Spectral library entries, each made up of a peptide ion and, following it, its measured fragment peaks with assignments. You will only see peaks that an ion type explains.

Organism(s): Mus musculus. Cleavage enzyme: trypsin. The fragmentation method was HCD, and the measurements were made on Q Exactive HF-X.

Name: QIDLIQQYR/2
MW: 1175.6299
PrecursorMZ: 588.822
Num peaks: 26
84.04 13 immonium Q-NH3
86.10 100 immonium L/I
88.04 5 immonium D
136.08 25 immonium Y
175.12 39 y1
201.12 17 int(ID-CO)
214.16 54 a2
224.14 14 b2-H2O
225.12 13 b2-NH3
229.12 13 int(ID)
321.16 4 y2-NH3
338.18 11 y2
339.17 17 b3-H2O
340.15 17 b3-NH3
357.18 7 b3
449.21 4 y3-NH3
452.25 8 b4-H2O
453.24 10 b4-NH3
466.24 17 y3
579.82 39 prec-H2O++
594.30 55 y4
690.36 3 y5-NH3
707.38 39 y5
820.47 18 y6
935.49 56 y7
1048.58 4 y8
How sure: very high